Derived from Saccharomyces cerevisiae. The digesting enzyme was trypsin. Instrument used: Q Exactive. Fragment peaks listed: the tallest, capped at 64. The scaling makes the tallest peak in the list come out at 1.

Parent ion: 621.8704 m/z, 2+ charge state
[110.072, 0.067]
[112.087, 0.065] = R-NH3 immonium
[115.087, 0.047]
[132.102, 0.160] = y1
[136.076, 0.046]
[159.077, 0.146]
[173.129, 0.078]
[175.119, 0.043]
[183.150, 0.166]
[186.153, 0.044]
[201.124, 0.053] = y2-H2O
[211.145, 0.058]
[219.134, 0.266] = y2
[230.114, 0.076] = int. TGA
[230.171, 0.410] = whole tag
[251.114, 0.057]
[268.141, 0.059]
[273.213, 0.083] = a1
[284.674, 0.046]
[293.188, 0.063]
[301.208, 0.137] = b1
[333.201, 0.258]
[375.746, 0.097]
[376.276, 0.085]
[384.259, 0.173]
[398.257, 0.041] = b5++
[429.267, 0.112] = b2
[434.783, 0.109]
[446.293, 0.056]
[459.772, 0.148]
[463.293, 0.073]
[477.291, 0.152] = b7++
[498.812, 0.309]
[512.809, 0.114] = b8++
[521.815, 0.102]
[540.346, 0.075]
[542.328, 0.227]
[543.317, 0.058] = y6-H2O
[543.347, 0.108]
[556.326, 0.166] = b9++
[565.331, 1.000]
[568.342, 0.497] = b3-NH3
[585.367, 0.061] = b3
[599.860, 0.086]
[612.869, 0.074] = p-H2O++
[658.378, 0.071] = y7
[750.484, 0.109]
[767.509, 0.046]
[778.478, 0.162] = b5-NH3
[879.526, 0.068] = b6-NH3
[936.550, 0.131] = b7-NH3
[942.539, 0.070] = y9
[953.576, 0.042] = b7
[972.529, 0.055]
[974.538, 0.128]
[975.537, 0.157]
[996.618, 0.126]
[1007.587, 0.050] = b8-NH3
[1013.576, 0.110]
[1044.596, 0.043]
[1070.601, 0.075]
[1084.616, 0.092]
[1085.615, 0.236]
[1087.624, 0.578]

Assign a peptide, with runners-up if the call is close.
[+229.1629]-AQRPITGASL
Est. probability: 0.99
Other possibilities: nothing close

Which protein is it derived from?
Large ribosomal subunit protein eL24A (RPL24A, P04449), residues 78 to 87 (other genes whose proteins hold it: 1).

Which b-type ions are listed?
b1, b2, b3, b5, b7, b8 and b9.

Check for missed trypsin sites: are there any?
No, none.